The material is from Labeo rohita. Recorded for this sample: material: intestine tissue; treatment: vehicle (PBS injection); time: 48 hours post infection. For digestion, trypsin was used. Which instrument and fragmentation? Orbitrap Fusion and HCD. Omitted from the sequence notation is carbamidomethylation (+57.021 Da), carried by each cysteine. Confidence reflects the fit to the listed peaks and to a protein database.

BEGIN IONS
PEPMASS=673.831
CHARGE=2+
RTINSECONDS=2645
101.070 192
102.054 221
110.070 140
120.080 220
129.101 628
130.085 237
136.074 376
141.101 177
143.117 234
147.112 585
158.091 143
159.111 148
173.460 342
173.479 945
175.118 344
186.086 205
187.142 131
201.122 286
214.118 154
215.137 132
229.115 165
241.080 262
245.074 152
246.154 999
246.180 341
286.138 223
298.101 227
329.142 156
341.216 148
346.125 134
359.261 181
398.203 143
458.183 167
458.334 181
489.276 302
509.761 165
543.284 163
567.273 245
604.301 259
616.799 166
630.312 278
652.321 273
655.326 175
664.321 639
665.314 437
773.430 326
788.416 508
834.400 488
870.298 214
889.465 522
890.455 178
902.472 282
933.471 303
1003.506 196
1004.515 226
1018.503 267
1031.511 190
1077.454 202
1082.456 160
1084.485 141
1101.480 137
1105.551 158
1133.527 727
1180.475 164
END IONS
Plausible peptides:
1. [+43.0058]-AVDETLADKDAR (likely)
Observed mass: 1345.647 Da
Assigned peaks: y1 175.118, y2 246.154, y4 489.276, y5 604.301, y7 788.416, y8 889.465, y9 1018.503, y9++ 509.761, y10 1133.527, y10++ 567.273, y11++ 616.799, b2 214.118, b3 329.142, b4 458.183, b10 1101.480, y1-NH3 158.091, b10-NH3 1084.485, precursor-NH3++ 665.314, imm. E 102.054